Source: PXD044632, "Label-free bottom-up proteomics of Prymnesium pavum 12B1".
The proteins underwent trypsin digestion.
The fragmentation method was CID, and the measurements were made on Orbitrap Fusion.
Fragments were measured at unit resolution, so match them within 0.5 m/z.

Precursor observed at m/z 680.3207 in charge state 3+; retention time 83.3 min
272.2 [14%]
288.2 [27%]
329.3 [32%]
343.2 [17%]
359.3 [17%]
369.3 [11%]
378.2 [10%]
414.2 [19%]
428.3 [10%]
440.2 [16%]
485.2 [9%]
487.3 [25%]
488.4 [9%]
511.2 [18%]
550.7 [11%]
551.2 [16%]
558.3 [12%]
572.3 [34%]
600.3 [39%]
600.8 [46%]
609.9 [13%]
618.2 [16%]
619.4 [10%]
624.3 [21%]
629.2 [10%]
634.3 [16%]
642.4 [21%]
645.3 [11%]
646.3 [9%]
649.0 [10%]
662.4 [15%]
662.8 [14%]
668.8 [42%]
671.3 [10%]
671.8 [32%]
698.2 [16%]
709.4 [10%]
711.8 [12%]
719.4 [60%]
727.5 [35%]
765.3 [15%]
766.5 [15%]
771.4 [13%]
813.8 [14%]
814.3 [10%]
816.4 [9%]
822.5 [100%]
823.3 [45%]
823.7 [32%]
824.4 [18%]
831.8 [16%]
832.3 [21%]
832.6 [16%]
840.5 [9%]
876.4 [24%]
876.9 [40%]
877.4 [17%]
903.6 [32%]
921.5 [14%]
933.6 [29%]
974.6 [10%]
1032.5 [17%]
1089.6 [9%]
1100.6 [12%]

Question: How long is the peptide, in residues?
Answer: Residue count: 23.

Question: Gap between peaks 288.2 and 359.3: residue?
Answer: The step is 71.1; alanine (A) has residue mass 71.0 and matches it.

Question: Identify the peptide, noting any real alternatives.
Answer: AAEAAGSSGGGGGSTVGFMQALR (prob. 0.99)

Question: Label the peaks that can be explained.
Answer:
* 288.2 = y2
* 359.3 = y3
* 487.3 = y4
* 618.2 = y5
* 765.3 = y6
* 822.5 = y7
* 921.5 = y8
* 698.2 = y15²⁺
* 272.2 = b3
* 343.2 = b4
* 414.2 = b5
* 558.3 = b7
* 645.3 = b8
* 816.4 = b11
* 711.8 = b18²⁺
* 876.4 = b21²⁺
* 903.6 = y8-H2O
* 550.7 = b15-H2O²⁺
* 600.3 = b16-H2O²⁺ or y5-H2O
* 488.4 = y4 iso1
* 823.3 = y7 iso1

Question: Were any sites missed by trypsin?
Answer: No, none.